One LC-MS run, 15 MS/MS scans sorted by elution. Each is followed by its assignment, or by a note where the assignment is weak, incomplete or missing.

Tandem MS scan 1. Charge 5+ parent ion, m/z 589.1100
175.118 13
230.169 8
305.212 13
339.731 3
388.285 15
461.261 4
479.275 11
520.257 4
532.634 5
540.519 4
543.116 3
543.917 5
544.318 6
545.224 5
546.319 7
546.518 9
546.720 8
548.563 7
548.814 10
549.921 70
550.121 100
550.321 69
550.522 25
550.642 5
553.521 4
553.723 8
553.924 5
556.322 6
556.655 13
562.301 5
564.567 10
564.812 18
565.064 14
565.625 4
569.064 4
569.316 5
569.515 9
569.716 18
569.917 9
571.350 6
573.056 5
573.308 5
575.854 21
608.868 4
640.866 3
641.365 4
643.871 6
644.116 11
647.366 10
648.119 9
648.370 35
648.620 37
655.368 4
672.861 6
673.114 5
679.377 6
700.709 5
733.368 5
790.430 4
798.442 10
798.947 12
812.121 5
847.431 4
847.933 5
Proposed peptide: [TMTpro]-SSPAAK[TMTpro]PGSTPSRPS[Phospho]S[Phospho]AK[TMTpro]R, unlikely / [TMTpro]-SSPAAK[TMTpro]PGST[Phospho]PSRPSS[Phospho]AK[TMTpro]R, unlikely / [TMTpro]-SSPAAK[TMTpro]PGS[Phospho]TPSRPSS[Phospho]AK[TMTpro]R, unlikely / [TMTpro]-SSPAAK[TMTpro]PGST[Phospho]PS[Phospho]RPSSAK[TMTpro]R, unlikely
Measured neutral mass: 2940.514 Da
Assigned peaks (best match):
175.118 y1
305.212 cleaved tag
339.731 y3++
461.261 b2-H2O
479.275 b2
569.515 parent-H3PO4^5
569.716 parent-H3PO4^5 13C
569.917 parent-H3PO4^5 13C2
575.854 b6++
647.366 b4
847.431 y13-H3PO4++
847.933 y13-H3PO4++ 13C

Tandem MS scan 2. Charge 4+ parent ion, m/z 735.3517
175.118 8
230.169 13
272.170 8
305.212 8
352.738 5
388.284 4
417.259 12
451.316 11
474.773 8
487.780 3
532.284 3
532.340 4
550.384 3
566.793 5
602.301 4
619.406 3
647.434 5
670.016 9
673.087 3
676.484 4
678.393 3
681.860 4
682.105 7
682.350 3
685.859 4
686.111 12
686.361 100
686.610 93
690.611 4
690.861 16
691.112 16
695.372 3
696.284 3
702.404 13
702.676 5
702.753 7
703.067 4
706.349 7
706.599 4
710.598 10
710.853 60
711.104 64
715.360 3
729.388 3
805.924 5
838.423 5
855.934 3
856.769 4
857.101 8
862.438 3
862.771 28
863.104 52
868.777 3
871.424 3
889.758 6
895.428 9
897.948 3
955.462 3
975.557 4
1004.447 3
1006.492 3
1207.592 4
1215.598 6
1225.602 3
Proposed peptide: [TMTpro]-SS[Phospho]SISEEK[TMTpro]GDS[Phospho]DDEK[TMTpro]PR, unlikely / [TMTpro]-S[Phospho]SSISEEK[TMTpro]GDS[Phospho]DDEK[TMTpro]PR, unlikely / [TMTpro]-SSS[Phospho]ISEEK[TMTpro]GDS[Phospho]DDEK[TMTpro]PR, unlikely / [TMTpro]-SSSIS[Phospho]EEK[TMTpro]GDS[Phospho]DDEK[TMTpro]PR, unlikely
Source protein: Apoptotic chromatin condensation inducer in the nucleus (ACIN1, Q9UKV3) | Measured neutral mass: 2937.378 Da
Assigned peaks (best match):
175.118 y1
272.170 y2
305.212 cleaved tag
352.738 y3++
417.259 y4++
474.773 y5++
532.284 y6++
566.793 y7-H3PO4++
710.853 parent-H3PO4++++
711.104 parent-H3PO4++++ 13C
805.924 b10-H3PO4++
1004.447 b13-H3PO4++
1006.492 b7-H3PO4

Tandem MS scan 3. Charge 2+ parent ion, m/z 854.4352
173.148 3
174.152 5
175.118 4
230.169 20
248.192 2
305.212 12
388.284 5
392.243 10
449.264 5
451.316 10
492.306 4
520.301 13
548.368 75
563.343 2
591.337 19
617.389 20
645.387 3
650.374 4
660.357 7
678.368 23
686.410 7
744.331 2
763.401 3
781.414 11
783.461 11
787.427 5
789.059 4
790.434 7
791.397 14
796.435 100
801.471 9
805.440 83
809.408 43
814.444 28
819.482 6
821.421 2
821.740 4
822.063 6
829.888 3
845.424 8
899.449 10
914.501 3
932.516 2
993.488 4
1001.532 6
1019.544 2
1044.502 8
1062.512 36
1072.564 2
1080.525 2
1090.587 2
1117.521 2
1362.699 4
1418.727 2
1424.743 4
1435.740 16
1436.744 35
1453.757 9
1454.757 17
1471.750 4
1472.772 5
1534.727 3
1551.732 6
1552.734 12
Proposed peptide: [TMTpro]-SGAASMPSS[Phospho]PK[TMTpro], confident
Formula: C57[13C]14H121N14[15N]4O25PS | Monoisotopic mass: 1706.8560 Da | Intensity explained: 54% | Measured neutral mass: 1706.856 Da
Assigned peaks:
305.212 cleaved tag
392.243 b1
449.264 b2
451.316 y1
492.306 a3
520.301 b3
548.368 y2
563.343 a4
591.337 b4
617.389 y3-H3PO4
650.374 a5
660.357 b5-H2O
678.368 b5
781.414 a6
791.397 b6-H2O
801.471 y5-H3PO4
805.440 parent-H3PO4++
809.408 b6
845.424 parent-H2O++
899.449 y5
932.516 y6-H3PO4
993.488 b8
1019.544 y7-H3PO4
1062.512 b9-H3PO4
1090.587 y8-H3PO4
1117.521 y7

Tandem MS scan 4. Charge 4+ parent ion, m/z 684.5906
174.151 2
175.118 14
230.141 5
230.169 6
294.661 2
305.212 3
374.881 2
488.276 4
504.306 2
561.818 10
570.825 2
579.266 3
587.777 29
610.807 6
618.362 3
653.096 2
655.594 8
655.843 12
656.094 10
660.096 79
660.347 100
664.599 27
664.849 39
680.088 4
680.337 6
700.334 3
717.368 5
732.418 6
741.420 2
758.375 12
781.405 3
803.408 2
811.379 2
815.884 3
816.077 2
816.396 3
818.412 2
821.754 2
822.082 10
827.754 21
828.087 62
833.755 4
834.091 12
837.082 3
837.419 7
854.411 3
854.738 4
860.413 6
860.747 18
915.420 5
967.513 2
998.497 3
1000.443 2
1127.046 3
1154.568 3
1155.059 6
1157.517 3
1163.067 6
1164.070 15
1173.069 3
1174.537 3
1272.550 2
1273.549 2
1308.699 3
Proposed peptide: [TMTpro]-GGS[Phospho]SK[TMTpro]DLLDNQSQEEQRR, likely / [TMTpro]-GGSS[Phospho]K[TMTpro]DLLDNQSQEEQRR, unlikely
Measured neutral mass: 2734.333 Da
Assigned peaks (best match):
175.118 y1
230.141 y3++
294.661 y4++
305.212 cleaved tag
488.276 b3-H3PO4
504.306 b5-H3PO4++
561.818 b6-H3PO4++
579.266 y9-NH3++
587.777 y9++
610.807 b6++
618.362 b7-H3PO4++
660.096 parent-H3PO4++++
660.347 parent-H3PO4++++ 13C
680.088 parent-H2O++++
680.337 parent-NH3++++
700.334 y5-NH3
717.368 y5
732.418 b9-H3PO4++
758.375 y12++
781.405 b9++
815.884 y13++
854.411 b17+++
854.738 b17+++ 13C
915.420 y7-NH3
1157.517 y9-NH3
1174.537 y9
1272.550 y10-NH3
1273.549 y10-NH3 13C

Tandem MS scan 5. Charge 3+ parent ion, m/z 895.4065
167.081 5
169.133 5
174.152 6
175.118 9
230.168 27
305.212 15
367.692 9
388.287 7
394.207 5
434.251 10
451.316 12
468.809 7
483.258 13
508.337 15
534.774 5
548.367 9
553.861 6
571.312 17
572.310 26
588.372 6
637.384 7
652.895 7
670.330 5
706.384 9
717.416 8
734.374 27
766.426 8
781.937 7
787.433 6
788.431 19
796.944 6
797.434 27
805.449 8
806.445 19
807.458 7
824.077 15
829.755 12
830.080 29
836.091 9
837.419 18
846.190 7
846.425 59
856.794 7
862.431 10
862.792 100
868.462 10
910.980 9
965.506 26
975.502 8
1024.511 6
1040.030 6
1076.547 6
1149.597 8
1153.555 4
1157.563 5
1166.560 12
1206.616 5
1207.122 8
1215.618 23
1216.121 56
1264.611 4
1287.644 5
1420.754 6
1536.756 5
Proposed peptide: [TMTpro]-EHYPVSS[Phospho]PSS[Phospho]PSPPAQPGGVSR, unlikely / [TMTpro]-EHYPVS[Phospho]S[Phospho]PSSPSPPAQPGGVSR, unlikely / [TMTpro]-EHYPVS[Phospho]SPSS[Phospho]PSPPAQPGGVSR, unlikely / [TMTpro]-EHYPVSS[Phospho]PS[Phospho]SPSPPAQPGGVSR, unlikely
Measured neutral mass: 2683.198 Da
Assigned peaks (best match):
175.118 y1
305.212 cleaved tag
367.692 b3++
434.251 b1
483.258 y10++
571.312 b2
572.310 y6
706.384 a3
734.374 b3
868.462 y9
965.506 y10
1149.597 y12

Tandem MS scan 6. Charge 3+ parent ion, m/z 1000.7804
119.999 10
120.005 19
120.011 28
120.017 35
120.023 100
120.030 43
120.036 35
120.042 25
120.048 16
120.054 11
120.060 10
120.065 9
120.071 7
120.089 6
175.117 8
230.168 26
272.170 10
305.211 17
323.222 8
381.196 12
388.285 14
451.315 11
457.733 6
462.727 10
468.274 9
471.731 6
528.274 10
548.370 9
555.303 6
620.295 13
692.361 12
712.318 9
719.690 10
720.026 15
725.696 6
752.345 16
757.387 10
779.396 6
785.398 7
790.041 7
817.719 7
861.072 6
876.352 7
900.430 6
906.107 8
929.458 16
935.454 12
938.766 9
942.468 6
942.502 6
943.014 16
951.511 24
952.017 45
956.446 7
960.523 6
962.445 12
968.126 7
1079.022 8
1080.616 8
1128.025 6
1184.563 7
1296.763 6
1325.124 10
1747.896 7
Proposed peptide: [TMTpro]-YSHSYLS[Phospho]DS[Phospho]DTEAK[TMTpro]LTETNA, possible / [TMTpro]-YSHSYLS[Phospho]DSDT[Phospho]EAK[TMTpro]LTETNA, unlikely
Source protein: Unconventional myosin-XVIIIa (MYO18A, Q92614) | Measured neutral mass: 2999.319 Da
Assigned peaks (best match):
305.211 cleaved tag
381.196 b4-H2O++
462.727 b5-H2O++
468.274 b1
471.731 b5++
528.274 b6++
555.303 b2
620.295 b8-H3PO4++
692.361 b3
779.396 b4
876.352 b12-H3PO4++
942.468 b5
968.126 parent-H3PO4+++
1080.616 y7
1128.025 b14-H3PO4++
1184.563 b15-H3PO4++

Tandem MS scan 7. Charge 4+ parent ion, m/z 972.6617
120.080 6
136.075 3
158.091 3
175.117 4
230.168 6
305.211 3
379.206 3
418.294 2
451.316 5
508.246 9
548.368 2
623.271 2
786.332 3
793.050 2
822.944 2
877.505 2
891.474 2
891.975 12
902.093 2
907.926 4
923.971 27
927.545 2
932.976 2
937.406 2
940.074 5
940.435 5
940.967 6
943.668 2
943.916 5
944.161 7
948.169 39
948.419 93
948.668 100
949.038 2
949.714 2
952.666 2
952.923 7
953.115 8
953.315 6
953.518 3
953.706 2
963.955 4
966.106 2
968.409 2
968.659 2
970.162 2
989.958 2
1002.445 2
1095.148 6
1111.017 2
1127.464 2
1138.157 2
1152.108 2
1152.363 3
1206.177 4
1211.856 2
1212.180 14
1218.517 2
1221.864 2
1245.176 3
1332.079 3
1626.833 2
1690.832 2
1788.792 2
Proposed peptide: [TMTpro]-TGYGGGFNERENVEYIEREES[Phospho]DGEYDEFGR, unlikely / [TMTpro]-TGYGGGFNERENVEY[Phospho]IEREESDGEYDEFGR, unlikely
Measured neutral mass: 3886.618 Da
Assigned peaks (best match):
120.080 immonium F
136.075 immonium Y
158.091 y1-NH3
175.117 y1
305.211 cleaved tag
379.206 y3
508.246 y4
623.271 y5
786.332 y6
907.926 b14++
948.169 parent-H3PO4++++
948.419 parent-H3PO4++++ 13C
948.668 parent-H3PO4++++ 13C2
968.409 parent-NH3++++
968.659 parent-NH3++++ 13C
1127.464 b26+++

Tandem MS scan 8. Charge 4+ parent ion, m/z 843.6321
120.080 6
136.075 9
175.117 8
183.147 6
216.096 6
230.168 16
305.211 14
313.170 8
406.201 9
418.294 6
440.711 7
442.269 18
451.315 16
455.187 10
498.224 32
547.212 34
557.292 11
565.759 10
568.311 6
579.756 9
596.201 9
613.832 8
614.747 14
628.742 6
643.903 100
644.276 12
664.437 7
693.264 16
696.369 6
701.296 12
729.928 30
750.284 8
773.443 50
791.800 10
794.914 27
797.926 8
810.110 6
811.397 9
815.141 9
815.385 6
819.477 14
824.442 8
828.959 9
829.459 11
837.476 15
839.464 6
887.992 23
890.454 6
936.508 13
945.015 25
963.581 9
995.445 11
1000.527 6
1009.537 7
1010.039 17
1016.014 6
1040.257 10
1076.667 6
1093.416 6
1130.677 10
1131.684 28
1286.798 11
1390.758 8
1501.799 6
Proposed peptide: [TMTpro]-HGS[Phospho]GADS[Phospho]DYENTQSGDPLLGLEGK[TMTpro]R, confident
Formula: C123[13C]14H219N35[15N]4O55P2 | Monoisotopic mass: 3370.5365 Da | Intensity explained: 58% | Measured neutral mass: 3370.499 Da
Assigned peaks:
136.075 immonium Y
175.117 y1
216.096 int. NT
305.211 cleaved tag
313.170 b4-H3PO4++
406.201 b6-H3PO4++
442.269 b1
455.187 b6++
547.212 b8-H3PO4++
568.311 b3-H3PO4
596.201 b8++
628.742 b9-H3PO4++
643.903 y9++
664.437 y3
693.264 b10-H3PO4++
696.369 b5-H3PO4
729.928 y11++
750.284 b11-H3PO4++
773.443 y12++
811.397 b6-H3PO4
828.959 y13-NH3++
829.459 y13-NH3++ 13C
837.476 y13++
887.992 y14++
936.508 y15-NH3++
945.015 y15++
963.581 y6
1000.527 y16-H2O++
1009.537 y16++
1076.667 y7
1093.416 b8-H3PO4
1286.798 y9

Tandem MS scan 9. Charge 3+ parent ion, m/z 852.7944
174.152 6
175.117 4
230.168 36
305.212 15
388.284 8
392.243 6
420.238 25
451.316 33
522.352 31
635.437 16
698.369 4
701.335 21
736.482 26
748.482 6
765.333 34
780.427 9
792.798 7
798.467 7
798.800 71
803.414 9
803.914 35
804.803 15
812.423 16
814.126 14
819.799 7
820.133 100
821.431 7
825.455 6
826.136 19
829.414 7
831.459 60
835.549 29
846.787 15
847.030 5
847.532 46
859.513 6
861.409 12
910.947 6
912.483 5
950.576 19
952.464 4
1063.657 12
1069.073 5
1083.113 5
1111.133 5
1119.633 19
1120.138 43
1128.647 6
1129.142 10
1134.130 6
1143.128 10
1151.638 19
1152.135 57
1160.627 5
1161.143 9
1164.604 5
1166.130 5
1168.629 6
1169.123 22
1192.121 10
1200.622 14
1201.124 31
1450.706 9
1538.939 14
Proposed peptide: [TMTpro]-DM[Oxidation]ES[Phospho]PTK[TMTpro]LDVTLAK[TMTpro], confident
Formula: C90[13C]21H190N19[15N]6O37PS | Monoisotopic mass: 2555.3739 Da | Intensity explained: 47% | Source protein: Microtubule-associated protein 4 (MAP4, P27816) | Measured neutral mass: 2555.361 Da
Assigned peaks:
305.212 cleaved tag
392.243 a1
420.238 b1
451.316 y1
522.352 y2
635.437 y3
698.369 b7-H3PO4++
736.482 y4
748.482 y8++
765.333 b4-H3PO4
812.423 b9-H3PO4++
820.133 parent-H3PO4+++
831.459 parent-CH4SO+++
835.549 y5
846.787 parent-H2O+++
847.532 y10++
859.513 int. PTK[TMTpro]LD
861.409 b9++
910.947 b10++
912.483 b11-H3PO4++
950.576 y6
952.464 b11-H2O++
1063.657 y7
1069.073 y13++

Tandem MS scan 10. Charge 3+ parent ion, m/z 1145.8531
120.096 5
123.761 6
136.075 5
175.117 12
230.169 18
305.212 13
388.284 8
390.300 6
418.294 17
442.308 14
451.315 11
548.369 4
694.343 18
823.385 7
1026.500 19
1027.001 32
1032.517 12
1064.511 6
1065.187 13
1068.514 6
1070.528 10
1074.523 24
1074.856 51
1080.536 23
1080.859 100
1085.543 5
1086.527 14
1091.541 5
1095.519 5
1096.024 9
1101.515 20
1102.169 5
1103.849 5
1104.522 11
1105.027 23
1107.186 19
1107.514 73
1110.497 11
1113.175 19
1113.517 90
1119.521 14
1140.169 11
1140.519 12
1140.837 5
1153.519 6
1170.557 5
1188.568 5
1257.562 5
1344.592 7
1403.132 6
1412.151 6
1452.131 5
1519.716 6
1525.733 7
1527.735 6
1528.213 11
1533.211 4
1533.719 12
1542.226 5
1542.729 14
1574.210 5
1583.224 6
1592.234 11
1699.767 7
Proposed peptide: [TMTpro]-LSQS[Phospho]SQDSS[Phospho]PVRNLQSFGTEEPAYSTR, unlikely / [TMTpro]-LS[Phospho]QSSQDSS[Phospho]PVRNLQSFGTEEPAYSTR, unlikely / [TMTpro]-LSQSS[Phospho]QDSS[Phospho]PVRNLQSFGTEEPAYSTR, unlikely
Measured neutral mass: 3434.537 Da
Assigned peaks (best match):
136.075 immonium Y
175.117 y1
305.212 cleaved tag
390.300 a1
418.294 b1
694.343 y6
823.385 y7
1026.500 y18++
1027.001 y18++ 13C
1032.517 b7-H3PO4
1104.522 y20-H3PO4++
1105.027 y20-H3PO4++ 13C
1110.497 y10
1113.175 parent-H3PO4+++
1140.169 parent-NH3+++
1153.519 y20++
1257.562 y11
1344.592 y12
1699.767 y15

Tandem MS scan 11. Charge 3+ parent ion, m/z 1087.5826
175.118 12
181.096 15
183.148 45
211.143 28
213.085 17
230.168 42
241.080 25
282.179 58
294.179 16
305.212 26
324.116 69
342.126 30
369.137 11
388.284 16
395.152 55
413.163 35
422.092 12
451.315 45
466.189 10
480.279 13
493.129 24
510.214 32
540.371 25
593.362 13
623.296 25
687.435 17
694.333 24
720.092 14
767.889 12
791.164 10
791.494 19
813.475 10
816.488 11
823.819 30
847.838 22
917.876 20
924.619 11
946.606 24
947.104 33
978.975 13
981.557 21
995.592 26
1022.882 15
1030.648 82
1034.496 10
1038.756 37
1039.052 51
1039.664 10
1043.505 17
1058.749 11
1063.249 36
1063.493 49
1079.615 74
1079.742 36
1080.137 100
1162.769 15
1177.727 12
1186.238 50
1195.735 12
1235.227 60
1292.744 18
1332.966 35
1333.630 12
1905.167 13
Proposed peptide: [Acetyl]-S[Phospho]ETAPLAPTIPAPAEK[TMTpro]T[Phospho]PVK[TMTpro]K[TMTpro], probable
Formula: C123[13C]21H243N27[15N]6O46P2 | Monoisotopic mass: 3259.7692 Da | Intensity explained: 40% | Source protein: Histone H1.3 (H1-3, P16402) | Measured neutral mass: 3259.726 Da
Assigned peaks:
241.080 b2-H3PO4
282.179 int. APL
305.212 cleaved tag
342.126 b3-H3PO4
413.163 b4-H3PO4
422.092 b3-H2O
451.315 y1
480.279 int. PLAPT
493.129 b4-H2O
510.214 b5-H3PO4
540.371 y4++
593.362 int. PLAPTI
623.296 b6-H3PO4
694.333 b7-H3PO4
946.606 y9-H3PO4++
947.104 y9-H3PO4++ 13C
995.592 y9++
1030.648 y11-H3PO4++
1079.742 y4
1162.769 y5-H3PO4
1186.238 y14-H3PO4++
1235.227 y14++

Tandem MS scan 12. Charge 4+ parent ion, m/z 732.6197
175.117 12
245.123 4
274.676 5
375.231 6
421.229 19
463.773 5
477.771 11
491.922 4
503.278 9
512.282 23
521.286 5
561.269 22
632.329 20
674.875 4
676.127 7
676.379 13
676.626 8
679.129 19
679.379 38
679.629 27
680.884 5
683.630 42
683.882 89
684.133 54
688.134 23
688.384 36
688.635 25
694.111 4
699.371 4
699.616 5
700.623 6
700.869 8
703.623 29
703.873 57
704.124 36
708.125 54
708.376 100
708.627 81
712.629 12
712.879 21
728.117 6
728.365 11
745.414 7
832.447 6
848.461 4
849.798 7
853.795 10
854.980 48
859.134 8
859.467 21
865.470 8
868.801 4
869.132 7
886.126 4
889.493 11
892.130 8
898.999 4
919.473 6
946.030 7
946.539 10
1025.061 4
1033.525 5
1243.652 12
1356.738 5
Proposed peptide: [TMTpro]-S[Phospho]RHSSIS[Phospho]PVRLPLNSSLGAELSR, possible / [TMTpro]-SRHSS[Phospho]IS[Phospho]PVRLPLNSSLGAELSR, unlikely / [TMTpro]-SRHS[Phospho]SIS[Phospho]PVRLPLNSSLGAELSR, unlikely
Measured neutral mass: 2926.450 Da
Assigned peaks (best match):
175.117 y1
245.123 y2-NH3
375.231 y3
421.229 b5-H3PO4++
477.771 b6-H3PO4++
561.269 b7-H3PO4++
632.329 y6
708.125 parent-H3PO4++++
708.376 parent-H3PO4++++ 13C
708.627 parent-H3PO4++++ 13C2
728.117 parent-H2O++++
728.365 parent-H2O++++ 13C
745.414 y7
832.447 y8
854.980 y16++
889.493 y17-H3PO4++
919.473 y9
946.030 y18-H3PO4++
946.539 y18-H3PO4++ 13C
1033.525 y10
1243.652 y12
1356.738 y13

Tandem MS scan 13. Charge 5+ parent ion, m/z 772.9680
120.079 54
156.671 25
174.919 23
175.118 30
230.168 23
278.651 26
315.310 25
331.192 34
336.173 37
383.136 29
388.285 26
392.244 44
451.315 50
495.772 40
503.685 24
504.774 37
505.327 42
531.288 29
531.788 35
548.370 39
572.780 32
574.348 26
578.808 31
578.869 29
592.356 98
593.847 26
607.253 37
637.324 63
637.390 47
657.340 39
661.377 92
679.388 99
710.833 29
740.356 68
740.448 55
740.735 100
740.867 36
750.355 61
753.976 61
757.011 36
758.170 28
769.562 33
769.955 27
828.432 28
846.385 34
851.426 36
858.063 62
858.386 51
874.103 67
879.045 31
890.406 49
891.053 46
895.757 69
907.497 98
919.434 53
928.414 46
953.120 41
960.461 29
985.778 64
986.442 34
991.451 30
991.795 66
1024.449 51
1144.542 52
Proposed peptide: [TMTpro]-SLSSLDTALAELRENHGQADHS[Phospho]PSMTATHFPR, possible / [TMTpro]-SLSSLDT[Phospho]ALAELRENHGQADHSPSMTATHFPR, unlikely
Measured neutral mass: 3859.804 Da
Assigned peaks (best match):
120.079 immonium F
175.118 y1
278.651 y4++
392.244 b1
505.327 b2
572.780 y10++
574.348 b3-H2O
592.356 b3
607.253 y16+++
657.340 y5
661.377 b4-H2O
679.388 b4
769.562 parent-NH3^5
907.497 b6
960.461 y8
1144.542 y10

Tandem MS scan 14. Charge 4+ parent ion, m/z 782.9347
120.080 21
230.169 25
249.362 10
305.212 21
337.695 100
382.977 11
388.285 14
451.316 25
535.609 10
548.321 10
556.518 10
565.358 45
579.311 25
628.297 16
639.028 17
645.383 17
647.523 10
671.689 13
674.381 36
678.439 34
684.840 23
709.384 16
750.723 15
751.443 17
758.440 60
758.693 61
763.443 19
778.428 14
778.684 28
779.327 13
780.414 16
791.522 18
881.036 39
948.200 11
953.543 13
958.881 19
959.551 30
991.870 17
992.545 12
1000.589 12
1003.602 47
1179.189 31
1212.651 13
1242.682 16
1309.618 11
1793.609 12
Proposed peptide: [TMTpro]-RGSS[Phospho]PGSLEIPK[TMTpro]DLPDILNK[TMTpro], probable
Formula: C117[13C]21H234N29[15N]6O43P | Monoisotopic mass: 3127.7464 Da | Intensity explained: 64% | Measured neutral mass: 3127.710 Da
Assigned peaks:
305.212 cleaved tag
337.695 b4-H3PO4++
451.316 y1
565.358 y2
579.311 b9-H3PO4++
628.297 b9++
645.383 int. PK[TMTpro]D
671.689 b13+++
674.381 b4-H3PO4
678.439 y3
684.840 b10++
709.384 b14+++
758.440 parent-H3PO4++++
758.693 parent-H3PO4++++ 13C
778.428 parent-H2O++++
778.684 parent-NH3++++
791.522 y4
881.036 y10++
1003.602 y6
1179.189 y16++

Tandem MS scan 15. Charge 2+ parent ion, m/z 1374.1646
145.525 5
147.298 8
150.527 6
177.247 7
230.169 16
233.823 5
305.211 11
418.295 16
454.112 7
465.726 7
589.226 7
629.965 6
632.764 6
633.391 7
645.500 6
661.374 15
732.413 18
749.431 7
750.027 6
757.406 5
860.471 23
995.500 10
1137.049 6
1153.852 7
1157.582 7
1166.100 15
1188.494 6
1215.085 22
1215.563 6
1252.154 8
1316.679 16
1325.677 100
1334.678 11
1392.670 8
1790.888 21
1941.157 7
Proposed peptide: [TMTpro]-LNEAQPSTIATSMRDSLIDS[Phospho]LT, unlikely / [TMTpro]-LNEAQPS[Phospho]TIATSMRDSLIDSLT, unlikely
Measured neutral mass: 2746.315 Da
Assigned peaks (best match):
418.295 b1
633.391 a3
661.374 b3
732.413 b4
860.471 b5
995.500 b16-NH3++
1166.100 b19-NH3++

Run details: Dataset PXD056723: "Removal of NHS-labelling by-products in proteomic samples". Organisms in this study: Homo sapiens and Bos taurus. Recorded for this sample: strain: Expi293; material: cell line tryptic peptides; treatment: pooled quench conditions; extract: phosphopeptide enriched (Zr IMAC); pooled channels: Tris, hydroxylamine, methylamine quench. Proteins were cut into peptides with trypsin. MS2 spectra: HCD, acquired on Orbitrap Ascend.